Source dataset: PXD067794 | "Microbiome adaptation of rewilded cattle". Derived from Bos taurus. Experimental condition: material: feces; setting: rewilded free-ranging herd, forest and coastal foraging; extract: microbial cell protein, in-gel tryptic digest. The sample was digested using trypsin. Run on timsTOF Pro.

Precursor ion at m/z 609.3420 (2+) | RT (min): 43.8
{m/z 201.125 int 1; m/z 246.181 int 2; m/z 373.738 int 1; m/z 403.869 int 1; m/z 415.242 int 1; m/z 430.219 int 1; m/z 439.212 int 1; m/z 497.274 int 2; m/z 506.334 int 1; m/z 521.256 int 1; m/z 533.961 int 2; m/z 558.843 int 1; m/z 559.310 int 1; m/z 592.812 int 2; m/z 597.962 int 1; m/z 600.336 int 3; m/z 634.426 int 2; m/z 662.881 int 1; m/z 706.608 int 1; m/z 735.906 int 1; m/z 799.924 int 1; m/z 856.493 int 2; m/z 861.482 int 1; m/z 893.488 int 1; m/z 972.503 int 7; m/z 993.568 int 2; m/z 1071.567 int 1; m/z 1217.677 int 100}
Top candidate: [Gln->pyro-Glu]-QLTEEKFIVK (0.90)
PTMs: cyclisation to pyroglutamate on the N-terminus
Neutral mass: 1216.669 Da
Ion assignments: y2 = 246.181 | y4 = 506.334 | y5 = 634.426 | y8 = 993.568 | b7^2 = 430.219 | b8 = 972.503 | b9 = 1071.567 | prec-H2O^2 = 600.336 | prec = 1217.677